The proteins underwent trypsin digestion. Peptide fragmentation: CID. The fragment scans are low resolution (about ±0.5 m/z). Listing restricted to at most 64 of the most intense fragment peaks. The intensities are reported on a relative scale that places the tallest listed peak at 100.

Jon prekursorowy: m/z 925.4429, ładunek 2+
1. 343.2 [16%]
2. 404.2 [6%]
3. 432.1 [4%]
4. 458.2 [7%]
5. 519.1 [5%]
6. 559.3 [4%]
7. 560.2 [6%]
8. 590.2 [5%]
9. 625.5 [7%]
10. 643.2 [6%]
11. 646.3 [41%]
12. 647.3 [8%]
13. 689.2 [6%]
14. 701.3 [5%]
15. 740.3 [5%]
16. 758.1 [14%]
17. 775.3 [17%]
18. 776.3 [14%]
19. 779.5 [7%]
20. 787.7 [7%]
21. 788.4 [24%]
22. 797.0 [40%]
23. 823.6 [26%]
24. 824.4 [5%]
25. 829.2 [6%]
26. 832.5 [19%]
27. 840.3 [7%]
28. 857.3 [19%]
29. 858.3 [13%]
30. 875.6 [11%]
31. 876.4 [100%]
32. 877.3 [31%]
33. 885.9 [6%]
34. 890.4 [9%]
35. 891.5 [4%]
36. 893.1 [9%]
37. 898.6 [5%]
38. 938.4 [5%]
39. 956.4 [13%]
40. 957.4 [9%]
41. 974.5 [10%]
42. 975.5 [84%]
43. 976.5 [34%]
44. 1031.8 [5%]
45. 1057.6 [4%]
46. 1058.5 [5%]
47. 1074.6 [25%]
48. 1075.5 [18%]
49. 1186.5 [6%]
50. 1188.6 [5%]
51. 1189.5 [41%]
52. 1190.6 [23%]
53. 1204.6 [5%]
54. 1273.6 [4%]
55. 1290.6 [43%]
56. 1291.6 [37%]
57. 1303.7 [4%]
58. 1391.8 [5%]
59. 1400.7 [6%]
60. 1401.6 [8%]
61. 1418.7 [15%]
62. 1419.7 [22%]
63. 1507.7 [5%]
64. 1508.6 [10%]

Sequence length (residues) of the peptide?
A total of 17 residues.

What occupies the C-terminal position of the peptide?
It is lysine (K).

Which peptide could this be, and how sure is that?
- SVAC(+71.04)QTDVVTESTDPVK - 0.90

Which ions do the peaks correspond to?
| m/z | ion |
|---|---|
| 343.2 | y3 |
| 404.2 | a4 |
| 432.1 | b4 |
| 458.2 | y4 |
| 559.3 | y5 |
| 560.2 | b5 |
| 643.2 | b6-H2O |
| 646.3 | y6 |
| 647.3 | y6 iso1 |
| 775.3 | y7 |
| 776.3 | b7 |
| 797.0 | y14++ |
| 823.6 | y15-H2O++ |
| 832.5 | y15++ |
| 857.3 | b8-H2O |
| 858.3 | b8-H2O iso1 |
| 876.4 | y8 |
| 877.3 | y8 iso1 |
| 956.4 | b9-H2O |
| 974.5 | b9 |
| 975.5 | y9 |
| 976.5 | y9 iso1 |
| 1058.5 | b10-NH3 |
| 1074.6 | y10 |
| 1075.5 | b10 |
| 1186.5 | b11-H2O |
| 1189.5 | y11 |
| 1190.6 | y11 iso1 |
| 1204.6 | b11 |
| 1290.6 | y12 |
| 1400.7 | y13-H2O |
| 1401.6 | y13-NH3 |
| 1418.7 | y13 |
| 1507.7 | b14 |

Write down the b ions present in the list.
b4, b5, b7, b9, b10, b11 and b14.

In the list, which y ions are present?
y3, y4, y5, y6, y7, y8, y9, y10, y11, y12, y13, y14 and y15.

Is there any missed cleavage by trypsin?
None were missed.